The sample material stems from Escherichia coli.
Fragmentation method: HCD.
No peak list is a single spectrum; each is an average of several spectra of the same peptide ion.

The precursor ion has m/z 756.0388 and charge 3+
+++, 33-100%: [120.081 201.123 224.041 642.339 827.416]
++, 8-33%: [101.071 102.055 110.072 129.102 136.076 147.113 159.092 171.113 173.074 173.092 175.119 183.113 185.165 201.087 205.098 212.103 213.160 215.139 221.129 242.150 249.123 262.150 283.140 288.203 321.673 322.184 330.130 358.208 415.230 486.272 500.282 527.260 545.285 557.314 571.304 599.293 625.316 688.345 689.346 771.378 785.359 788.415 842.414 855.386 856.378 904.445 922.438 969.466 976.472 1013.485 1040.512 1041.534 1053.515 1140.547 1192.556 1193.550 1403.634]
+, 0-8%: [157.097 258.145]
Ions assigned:
175.119  y1
545.285  y4
642.339  y5
321.673  y5++
771.378  y6
842.414  y7
1053.515  y9
527.260  y9++
1140.547  y10
689.346  y19+++
201.087  b2
330.130  b3
785.359  b8
1013.485  b10
625.316  y5-NH3
173.092  a2
283.140  internal PNA
102.055  imm. E
Best hit: AEEAGVDLVEISPNAEPPVC[Propionamide]R
Confidence: firm
PTMs: propionamide on C20; Formula: C96H156N26O35S; Calculated monoisotopic mass: 2265.0947 Da; Protein: Translation initiation factor IF-3 (infC, P0A707); Position in protein: 46-66; Taxon: Escherichia coli; Order not shown by the fragments: A1-E2, A4-L8, V9-E10, P13-N14, P18-C20